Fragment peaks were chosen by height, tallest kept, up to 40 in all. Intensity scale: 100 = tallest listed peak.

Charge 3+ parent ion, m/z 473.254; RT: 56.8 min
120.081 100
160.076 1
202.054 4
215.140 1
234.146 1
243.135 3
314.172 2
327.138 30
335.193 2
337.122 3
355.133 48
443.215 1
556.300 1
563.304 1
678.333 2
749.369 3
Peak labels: [(215.140, "a2"), (234.146, "y2"), (243.135, "b2"), (335.193, "y3"), (556.300, "b5"), (563.304, "y5"), (678.333, "y6"), (749.369, "y7")]
Best candidate: LEIQ[+0.9840]AIADDITSK
Assignment confidence: 85%
Not ruled out: none in contention
Elemental formula: C61H104N14O24
Monoisotopic mass: 1416.7348 Da
Share of listed intensity explained: 8%
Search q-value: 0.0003
Protein match: Cytochrome b6 (petB, P56773)
Measured neutral mass: 1416.740 Da
Stretches of unproven order: L1-E2, I3-A5, D9-I10, S12-K13

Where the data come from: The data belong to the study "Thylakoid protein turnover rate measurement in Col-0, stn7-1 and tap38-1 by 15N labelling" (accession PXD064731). Sample organism: Arabidopsis thaliana. Conditions of this sample: strain: Col-0; genotype: wild type; treatment: 15N metabolic labelling. Protease used: trypsin. Measured on Orbitrap Exploris 240 (HCD).